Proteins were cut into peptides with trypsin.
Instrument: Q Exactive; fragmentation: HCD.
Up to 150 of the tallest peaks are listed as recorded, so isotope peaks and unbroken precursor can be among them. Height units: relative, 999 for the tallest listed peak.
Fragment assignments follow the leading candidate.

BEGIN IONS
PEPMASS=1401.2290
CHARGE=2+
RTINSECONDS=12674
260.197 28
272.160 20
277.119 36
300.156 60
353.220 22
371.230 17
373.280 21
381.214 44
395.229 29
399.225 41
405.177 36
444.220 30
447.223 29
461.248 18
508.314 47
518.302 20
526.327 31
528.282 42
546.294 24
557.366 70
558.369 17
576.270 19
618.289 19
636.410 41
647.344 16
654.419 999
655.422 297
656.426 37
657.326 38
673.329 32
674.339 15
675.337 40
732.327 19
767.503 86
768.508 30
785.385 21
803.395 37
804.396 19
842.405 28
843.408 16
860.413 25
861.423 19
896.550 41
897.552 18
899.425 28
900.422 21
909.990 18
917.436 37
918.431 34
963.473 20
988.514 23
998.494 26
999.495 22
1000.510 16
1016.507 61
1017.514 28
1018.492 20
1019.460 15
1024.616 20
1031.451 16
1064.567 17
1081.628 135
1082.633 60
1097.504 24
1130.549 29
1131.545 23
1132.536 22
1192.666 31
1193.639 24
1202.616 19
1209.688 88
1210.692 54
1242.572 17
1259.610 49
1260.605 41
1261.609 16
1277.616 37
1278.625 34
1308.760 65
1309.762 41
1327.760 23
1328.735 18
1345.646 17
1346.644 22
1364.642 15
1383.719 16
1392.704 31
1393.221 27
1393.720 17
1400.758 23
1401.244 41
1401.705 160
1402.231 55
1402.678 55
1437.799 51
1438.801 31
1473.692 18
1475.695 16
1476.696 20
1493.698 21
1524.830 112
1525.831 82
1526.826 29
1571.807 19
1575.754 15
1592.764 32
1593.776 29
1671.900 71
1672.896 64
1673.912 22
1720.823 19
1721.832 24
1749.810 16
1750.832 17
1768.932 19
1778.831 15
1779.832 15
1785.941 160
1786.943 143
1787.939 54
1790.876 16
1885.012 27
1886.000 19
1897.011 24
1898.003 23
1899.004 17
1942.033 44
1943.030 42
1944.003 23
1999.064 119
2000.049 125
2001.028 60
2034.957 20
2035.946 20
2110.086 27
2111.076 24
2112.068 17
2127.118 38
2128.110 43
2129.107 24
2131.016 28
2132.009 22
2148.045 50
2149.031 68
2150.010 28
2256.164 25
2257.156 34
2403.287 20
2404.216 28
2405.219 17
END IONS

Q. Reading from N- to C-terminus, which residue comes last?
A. Lysine [K].

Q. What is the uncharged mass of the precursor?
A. 2800.443 Da. Working: subtract the proton mass 1.00728 from the m/z, then multiply by 2.

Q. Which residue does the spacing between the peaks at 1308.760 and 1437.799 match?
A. The observed gap, 129.039, agrees with the residue mass of glutamate (E), 129.043.

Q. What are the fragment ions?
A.
260.197 y2 +LK
373.280 y3 +I
557.366 y5 +PS
654.419 y6 +P
767.503 y7 +L
896.550 y8 +E
1024.616 y9 +Q
1081.628 y10 +G
1209.688 y11 +Q
1308.760 y12 +V
1437.799 y13 +E
1524.830 y14 +S
1671.900 y15 +F
1785.941 y16 +N
1885.012 y17 +V
1942.033 y18 +G
1999.064 y19 +G
2127.118 y20 +Q
2256.164 y21 +E
300.156 b3 +EGL
399.225 b4 +V
546.294 b5 +F
675.337 b6 +E
803.395 b7 +Q
860.413 b8 +G
917.436 b9 +G
1016.507 b10 +V
1130.549 b11 +N
1277.616 b12 +F
1364.642 b13 +S
1493.698 b14 +E
1592.764 b15 +V
1720.823 b16 +Q
2034.957 b19 +GQE
2148.045 b20 +L
636.410 y6-H2O
1192.666 y11-NH3
1768.932 y16-NH3
2110.086 y20-NH3
381.214 b4-H2O
528.282 b5-H2O
657.326 b6-H2O
785.385 b7-H2O
842.405 b8-H2O
899.425 b9-H2O
998.494 b10-H2O
1259.610 b12-H2O
1346.644 b13-H2O
1475.695 b14-H2O
2131.016 b20-NH3
272.160 a3
371.230 a4
518.302 a5
647.344 a6
988.514 a10
1392.704 precursor-NH3²⁺
277.119 internal FE
395.229 internal LPPS
405.177 internal FEQ
508.314 internal PPSIL
558.369 y5 M+1
655.422 y6 M+1
656.426 y6 M+2
768.508 y7 M+1
804.396 b7 M+1
843.408 b8-H2O M+1
861.423 b8 M+1
897.552 y8 M+1
900.422 b9-H2O M+1
918.431 b9 M+1
999.495 b10-H2O M+1
1017.514 b10 M+1
1082.633 y10 M+1
1131.545 b11 M+1
1210.692 y11 M+1
1260.605 b12-H2O M+1
1261.609 b12-H2O M+2
1278.625 b12 M+1
1309.762 y12 M+1
1438.801 y13 M+1
1476.696 b14-H2O M+1
1525.831 y14 M+1
1526.826 y14 M+2
1593.776 b15 M+1
1672.896 y15 M+1
1673.912 y15 M+2
1721.832 b16 M+1
1786.943 y16 M+1
1787.939 y16 M+2
1886.000 y17 M+1
1943.030 y18 M+1
2035.946 b19 M+1
2111.076 y20-NH3 M+1
2112.068 y20-NH3 M+2
2128.110 y20 M+1
2129.107 y20 M+2
2132.009 b20-NH3 M+1
2257.156 y21 M+1

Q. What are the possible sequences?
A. EGLVFEQGGVNFSEVQGQELPPSILK, 0.99

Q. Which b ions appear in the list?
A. b3, b4, b5, b6, b7, b8, b9, b10, b11, b12, b13, b14, b15, b16, b19 and b20.

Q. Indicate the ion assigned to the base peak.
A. m/z 654.419 is due to y6, that is, the last 6 residues (PPSILK), charge 1+.